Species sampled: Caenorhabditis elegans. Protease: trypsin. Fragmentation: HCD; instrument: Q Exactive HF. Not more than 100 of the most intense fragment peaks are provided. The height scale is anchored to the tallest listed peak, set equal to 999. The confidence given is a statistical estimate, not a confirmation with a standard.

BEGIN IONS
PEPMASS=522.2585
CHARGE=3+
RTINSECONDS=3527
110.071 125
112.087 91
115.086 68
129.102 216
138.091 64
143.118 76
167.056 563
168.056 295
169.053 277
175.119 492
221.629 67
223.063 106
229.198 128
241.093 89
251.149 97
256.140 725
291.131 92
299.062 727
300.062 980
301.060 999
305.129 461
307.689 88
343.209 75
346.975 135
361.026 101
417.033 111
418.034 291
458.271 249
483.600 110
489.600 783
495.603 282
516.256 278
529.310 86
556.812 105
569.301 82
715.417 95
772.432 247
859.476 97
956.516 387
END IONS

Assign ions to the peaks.
y_1+ +R	175.119
y_4+ +PSV	458.271
y_5+ +A	529.310
y_7+ +SV	715.417
y_8+ +G	772.432
y_9+ +S	859.476
y_10+ +P	956.516
b_3++ +RER	221.629
b_4++ +S[Phospho]	305.129
y_3-H2O+	343.209
b_4-H3PO4++	256.140
parent-H3PO4+++	489.600
parent-H2O+++	516.256
imm. R-NH3	112.087

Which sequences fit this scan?
* RERS[Phospho]PSGSVAPSVR - very strong, 99%

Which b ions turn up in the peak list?
b3 and b4.

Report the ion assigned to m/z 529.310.
m/z: 529.310 | Ion: y_5+ | Description: the last 5 residues (APSVR), charge 1+

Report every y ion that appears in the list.
y1, y4, y5, y7, y8, y9 and y10.

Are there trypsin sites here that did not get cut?
The number of missed sites is 2: after R1 and R3.